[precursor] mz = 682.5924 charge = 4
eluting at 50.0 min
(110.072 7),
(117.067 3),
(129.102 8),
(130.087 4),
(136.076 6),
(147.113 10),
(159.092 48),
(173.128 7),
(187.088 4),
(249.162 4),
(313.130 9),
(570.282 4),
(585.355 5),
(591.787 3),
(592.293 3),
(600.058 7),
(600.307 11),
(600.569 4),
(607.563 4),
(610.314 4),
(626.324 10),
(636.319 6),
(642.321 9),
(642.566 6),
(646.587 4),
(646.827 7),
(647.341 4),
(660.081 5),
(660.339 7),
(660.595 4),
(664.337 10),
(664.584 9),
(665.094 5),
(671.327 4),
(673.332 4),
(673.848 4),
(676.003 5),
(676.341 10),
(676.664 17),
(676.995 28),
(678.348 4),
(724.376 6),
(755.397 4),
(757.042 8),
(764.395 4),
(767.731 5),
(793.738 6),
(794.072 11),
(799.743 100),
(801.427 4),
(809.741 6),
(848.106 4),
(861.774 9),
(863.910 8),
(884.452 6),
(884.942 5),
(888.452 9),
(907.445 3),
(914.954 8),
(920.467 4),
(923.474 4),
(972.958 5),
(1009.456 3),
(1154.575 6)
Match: GSWPEGAERSSRPDTLLSSEQRPGK (confidence 0.90)
Elemental formula: C114H183N37O41
Error: +1.2 ppm
Protein: Microtubule-associated protein 1A (Map1a, Q9QYR6)
Residues: 2369-2393
Organism: Mus musculus
Order not shown by the fragments: G1-S2, P4-E5, G6-L16, S19-E20, Q21-R22, P23-G24
Interpreted peaks:
(110.072 7) (?),
(117.067 3) (a2),
(129.102 8) (y1-H2O),
(130.087 4) (y1-NH3),
(136.076 6) (?),
(147.113 10) (y1),
(159.092 48) (imm(W)),
(173.128 7) (?),
(187.088 4) (?),
(249.162 4) (?),
(313.130 9) (b3-H2O),
(570.282 4) (?),
(585.355 5) (y5),
(591.787 3) (?),
(592.293 3) (?),
(600.058 7) (y22++++),
(600.307 11) (y22++++ M+1),
(600.569 4) (?),
(607.563 4) (?),
(610.314 4) (?),
(626.324 10) (?),
(636.319 6) (?),
(642.321 9) (?),
(642.566 6) (?),
(646.587 4) (?),
(646.827 7) (?),
(647.341 4) (?),
(660.081 5) (?),
(660.339 7) (?),
(660.595 4) (?),
(664.337 10) (?),
(664.584 9) (?),
(665.094 5) (?),
(671.327 4) (?),
(673.332 4) (?),
(673.848 4) (?),
(676.003 5) (?),
(676.341 10) (?),
(676.664 17) (?),
(676.995 28) (?),
(678.348 4) (precursor-NH3++++),
(724.376 6) (y20+++),
(755.397 4) (?),
(757.042 8) (?),
(764.395 4) (?),
(767.731 5) (?),
(793.738 6) (?),
(794.072 11) (?),
(799.743 100) (y22+++),
(801.427 4) (y7),
(809.741 6) (b22+++),
(848.106 4) (?),
(861.774 9) (y23+++),
(863.910 8) (b16++),
(884.452 6) (?),
(884.942 5) (?),
(888.452 9) (y8),
(907.445 3) (?),
(914.954 8) (?),
(920.467 4) (b17++),
(923.474 4) (?),
(972.958 5) (?),
(1009.456 3) (?),
(1154.575 6) (?)

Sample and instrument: The sample was taken from Mus musculus. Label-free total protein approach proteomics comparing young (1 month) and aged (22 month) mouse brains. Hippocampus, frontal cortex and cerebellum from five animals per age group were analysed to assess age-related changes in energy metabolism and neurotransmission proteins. The sample: strain: C57BL/10J; extract: SDS lysate, MED FASP LysC and trypsin digest. The protease used was trypsin. Instrument: Q Exactive HF, HCD.